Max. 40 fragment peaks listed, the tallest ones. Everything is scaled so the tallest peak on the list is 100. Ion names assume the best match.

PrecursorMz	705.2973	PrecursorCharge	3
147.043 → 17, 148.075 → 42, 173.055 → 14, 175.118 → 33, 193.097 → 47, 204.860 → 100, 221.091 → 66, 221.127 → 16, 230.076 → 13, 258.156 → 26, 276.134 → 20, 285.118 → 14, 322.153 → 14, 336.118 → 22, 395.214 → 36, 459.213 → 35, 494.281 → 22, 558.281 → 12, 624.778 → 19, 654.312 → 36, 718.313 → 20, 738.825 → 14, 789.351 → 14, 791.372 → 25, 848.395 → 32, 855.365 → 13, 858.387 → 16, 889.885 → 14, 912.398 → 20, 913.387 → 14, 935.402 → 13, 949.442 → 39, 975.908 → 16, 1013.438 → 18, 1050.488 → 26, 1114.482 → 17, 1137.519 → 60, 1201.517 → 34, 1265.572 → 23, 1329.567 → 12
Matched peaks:
m/z 221.091: b2
m/z 1137.519: y10-CH4SO
m/z 193.097: a2
m/z 949.442: y8-CH4SO
m/z 395.214: y3-CH4SO
m/z 654.312: y5-CH4SO
m/z 459.213: y3
m/z 1201.517: y10
m/z 175.118: y1
m/z 848.395: y7-CH4SO
m/z 1050.488: y9-CH4SO
m/z 258.156: y2-CH4SO
m/z 791.372: y6-CH4SO
m/z 1265.572: y11-CH4SO
m/z 336.118: b3
m/z 494.281: y4-CH4SO
m/z 718.313: y5
m/z 276.134: internal-FQ
m/z 912.398: y7
m/z 1013.438: y8
m/z 1114.482: y9
m/z 975.908: y18++
m/z 173.055: internal-GD
m/z 322.153: y2
m/z 889.885: y16++
m/z 738.825: y12++
m/z 789.351: y13++
m/z 855.365: y6
m/z 230.076: internal-GDG
m/z 1329.567: y11
m/z 558.281: y4
Top candidate: YGDGGSTFQSTTGHC(+57.02)VHM(+15.99)R
Reliability: near certain
Formula: C86H128N28O31S2; Calculated mass: 2112.8742 Da; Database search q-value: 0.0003; Residues the ladder does not order: G4-S6

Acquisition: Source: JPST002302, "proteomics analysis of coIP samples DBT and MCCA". Species: Mus musculus. Conditions of this sample: genotype: wild type; treatment: IgG control pull-down. Digestion: trypsin. The fragmentation method was HCD, and the measurements were made on Q Exactive.